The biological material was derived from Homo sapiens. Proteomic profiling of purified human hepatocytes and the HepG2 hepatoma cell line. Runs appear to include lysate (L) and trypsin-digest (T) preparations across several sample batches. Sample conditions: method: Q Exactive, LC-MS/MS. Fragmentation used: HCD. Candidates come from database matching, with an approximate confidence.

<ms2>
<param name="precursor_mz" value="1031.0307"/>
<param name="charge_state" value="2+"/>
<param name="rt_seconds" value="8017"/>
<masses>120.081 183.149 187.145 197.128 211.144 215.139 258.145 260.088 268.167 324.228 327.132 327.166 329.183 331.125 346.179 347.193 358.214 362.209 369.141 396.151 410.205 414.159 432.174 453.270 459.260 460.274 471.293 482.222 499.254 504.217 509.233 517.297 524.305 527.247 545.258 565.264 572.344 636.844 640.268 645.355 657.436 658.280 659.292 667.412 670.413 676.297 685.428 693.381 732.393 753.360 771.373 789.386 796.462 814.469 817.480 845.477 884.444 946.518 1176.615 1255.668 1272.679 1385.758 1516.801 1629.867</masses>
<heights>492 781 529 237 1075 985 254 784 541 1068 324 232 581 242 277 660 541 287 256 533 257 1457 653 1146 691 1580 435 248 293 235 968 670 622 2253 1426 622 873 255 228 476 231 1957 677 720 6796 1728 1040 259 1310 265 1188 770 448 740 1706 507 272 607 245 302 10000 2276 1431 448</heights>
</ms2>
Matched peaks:
* 183.15 = int LP-CO
* 187.15 = int TL-CO
* 197.13 = int TL-H2O
* 211.14 = int LP
* 215.14 = int TL
* 258.15 = y2-H2O+
* 260.09 = b3+
* 327.17 = int PTQ
* 329.18 = int ISQ
* 331.13 = b4+
* 346.18 = int TLM
* 358.21 = int LML
* 414.16 = b5-H2O+
* 432.17 = b5+
* 459.26 = int TLML
* 460.27 = y4+
* 517.30 = y5+
* 527.25 = b6-H2O+
* 545.26 = b6+
* 636.84 = y12++
* 645.36 = y6+
* 658.28 = b7-H2O+
* 676.30 = b7+
* 693.38 = y13++
* 732.39 = y7+
* 771.37 = b8-H2O+
* 789.39 = b8+
* 845.48 = y8+
* 946.52 = y9+
* 1255.67 = y12-NH3+
* 1272.68 = y12+
* 1385.76 = y13+
* 1516.80 = y14+
* 1629.87 = y15+
Possible sequences:
- SGDATLMLPTQTISQGAIEK (secure, 98%)
Chemical formula: C87H149N23O32S
Precursor mass error: +0.4 ppm
Share of listed intensity explained: 63%
Protein: Carbamoyl-phosphate synthase [ammonia], mitochondrial (CPS1, P31327)
Residues: 1203-1222